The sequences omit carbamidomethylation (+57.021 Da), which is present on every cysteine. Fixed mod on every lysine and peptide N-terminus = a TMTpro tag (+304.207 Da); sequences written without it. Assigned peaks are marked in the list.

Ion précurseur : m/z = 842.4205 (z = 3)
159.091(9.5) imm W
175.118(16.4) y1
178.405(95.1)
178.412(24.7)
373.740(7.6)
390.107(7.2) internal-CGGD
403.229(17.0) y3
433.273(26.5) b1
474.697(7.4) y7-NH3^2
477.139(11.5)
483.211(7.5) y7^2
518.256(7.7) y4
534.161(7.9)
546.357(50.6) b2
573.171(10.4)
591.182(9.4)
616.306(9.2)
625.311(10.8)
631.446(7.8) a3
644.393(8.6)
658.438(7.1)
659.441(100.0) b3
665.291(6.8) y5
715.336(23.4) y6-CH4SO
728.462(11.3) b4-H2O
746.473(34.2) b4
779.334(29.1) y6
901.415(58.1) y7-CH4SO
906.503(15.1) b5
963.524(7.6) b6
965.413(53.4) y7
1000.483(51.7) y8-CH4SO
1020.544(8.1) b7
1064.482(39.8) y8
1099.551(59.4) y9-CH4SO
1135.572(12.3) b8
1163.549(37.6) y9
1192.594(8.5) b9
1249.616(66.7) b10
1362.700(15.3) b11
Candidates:
* QLISCGGDGGIVVWNM(+15.99)DVER	99%
Modified residues: oxidation on M16; Calculated monoisotopic mass: 2524.2375 Da; Share of listed intensity explained: 80%; Backbone bonds with an ion: 18 of 19; From protein: WD repeat and FYVE domain-containing protein 2 (WDFY2, Q96P53); Protein positions: 256-275; Measured neutral mass: 2524.240 Da; Order taken from the database: V18-E19

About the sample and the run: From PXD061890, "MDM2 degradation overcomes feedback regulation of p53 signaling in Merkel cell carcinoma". Species: Homo sapiens. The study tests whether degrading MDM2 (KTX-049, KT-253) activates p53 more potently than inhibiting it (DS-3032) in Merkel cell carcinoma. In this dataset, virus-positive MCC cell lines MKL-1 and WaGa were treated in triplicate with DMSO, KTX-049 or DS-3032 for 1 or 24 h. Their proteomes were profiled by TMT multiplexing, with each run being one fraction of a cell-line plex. Protease: trypsin. For these measurements the instrument was Orbitrap Fusion Lumos and fragmentation was done by HCD.